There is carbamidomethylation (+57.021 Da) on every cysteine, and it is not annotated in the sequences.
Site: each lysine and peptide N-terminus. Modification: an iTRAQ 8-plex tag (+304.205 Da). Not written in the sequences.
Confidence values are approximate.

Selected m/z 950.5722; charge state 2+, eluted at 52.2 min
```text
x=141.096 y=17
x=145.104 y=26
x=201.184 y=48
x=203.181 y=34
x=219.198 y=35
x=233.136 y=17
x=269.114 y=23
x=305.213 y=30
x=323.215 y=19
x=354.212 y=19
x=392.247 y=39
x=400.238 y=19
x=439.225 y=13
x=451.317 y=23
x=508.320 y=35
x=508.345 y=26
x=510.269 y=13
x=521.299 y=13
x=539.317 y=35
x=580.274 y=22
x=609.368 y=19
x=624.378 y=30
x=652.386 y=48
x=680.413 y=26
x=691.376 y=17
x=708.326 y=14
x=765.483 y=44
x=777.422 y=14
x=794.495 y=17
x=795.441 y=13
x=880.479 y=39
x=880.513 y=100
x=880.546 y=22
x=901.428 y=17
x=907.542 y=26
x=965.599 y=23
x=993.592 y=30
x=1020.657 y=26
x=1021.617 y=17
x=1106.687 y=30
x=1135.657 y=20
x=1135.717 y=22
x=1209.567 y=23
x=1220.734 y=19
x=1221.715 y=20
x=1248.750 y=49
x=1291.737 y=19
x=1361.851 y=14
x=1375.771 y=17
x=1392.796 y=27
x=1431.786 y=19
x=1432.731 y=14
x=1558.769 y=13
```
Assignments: cleaved tag = 305.213, b1 = 392.247, y1 = 451.317, y2 = 508.345, b2-H2O = 521.299, b2 = 539.317, b3 = 652.386, y4 = 680.413, b4 = 765.483, b5 = 880.513, y6 = 907.542, a6 = 965.599, b6 = 993.592, b7 = 1106.687, y8 = 1135.657, b8 = 1220.734, y9 = 1248.750, b9 = 1291.737, y10 = 1361.851, b10-NH3 = 1375.771, b10 = 1392.796
Peptide call: SFLLDLLNATGK
Probability: 99%
Other contenders: none
Formula: C73[13C]14H146N20[15N]2O24
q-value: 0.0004
Neutral mass: 1899.130 Da
Order not shown by the fragments: none

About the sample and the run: The sample is from Felis catus. The sample: time: 7 days post-infection. Proteolysis: trypsin. Spectra were acquired on TripleTOF 5600.